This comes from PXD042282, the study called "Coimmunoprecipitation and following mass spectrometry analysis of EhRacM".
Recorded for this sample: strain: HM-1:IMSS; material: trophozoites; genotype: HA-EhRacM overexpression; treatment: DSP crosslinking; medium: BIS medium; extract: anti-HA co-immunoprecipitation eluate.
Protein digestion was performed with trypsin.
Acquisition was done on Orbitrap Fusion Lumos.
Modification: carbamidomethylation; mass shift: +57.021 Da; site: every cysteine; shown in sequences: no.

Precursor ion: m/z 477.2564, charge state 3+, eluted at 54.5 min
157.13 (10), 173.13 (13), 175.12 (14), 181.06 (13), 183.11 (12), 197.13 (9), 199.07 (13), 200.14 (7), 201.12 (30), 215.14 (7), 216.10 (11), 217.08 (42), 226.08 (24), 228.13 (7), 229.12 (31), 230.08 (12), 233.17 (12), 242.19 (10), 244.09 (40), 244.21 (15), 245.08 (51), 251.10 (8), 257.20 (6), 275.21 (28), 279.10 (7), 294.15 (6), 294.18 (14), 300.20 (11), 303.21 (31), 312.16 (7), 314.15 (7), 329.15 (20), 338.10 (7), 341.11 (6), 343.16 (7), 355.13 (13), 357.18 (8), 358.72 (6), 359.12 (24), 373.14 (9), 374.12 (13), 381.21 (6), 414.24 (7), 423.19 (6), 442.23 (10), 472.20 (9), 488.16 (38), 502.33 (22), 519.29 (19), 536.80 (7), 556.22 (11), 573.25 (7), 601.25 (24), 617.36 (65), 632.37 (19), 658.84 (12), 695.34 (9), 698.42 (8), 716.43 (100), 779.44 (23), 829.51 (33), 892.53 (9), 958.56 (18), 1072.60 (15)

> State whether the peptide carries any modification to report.
No, none to report.

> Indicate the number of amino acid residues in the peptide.
Length: 12 residues.

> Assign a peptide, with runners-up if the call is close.
IDENEIVDNLKK (near certain)

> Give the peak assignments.
275.21 = y2, 502.33 = y4, 617.36 = y5, 716.43 = y6, 358.72 = y6 2+, 829.51 = y7, 958.56 = y8, 1072.60 = y9, 536.80 = y9 2+, 658.84 = y11 2+, 229.12 = b2, 472.20 = b4, 601.25 = b5, 257.20 = y2-H2O, 698.42 = y6-H2O, 201.12 = a2, 573.25 = a5, 329.15 = int. VDN, 341.11 = int. DEN-H2O, 343.16 = int. DNL, 355.13 = int. ENE-H2O, 357.18 = int. NEI, 359.12 = int. DEN, 373.14 = int. ENE, 442.23 = int. IVDN, 488.16 = int. DENE
Probably co-isolated: YDEELFITDKR (3+, m/z 476.91): 175.12 = y1, 279.10 = b2, 303.21 = y2, 519.29 = y4, 632.37 = y5, 779.44 = y6, 892.53 = y7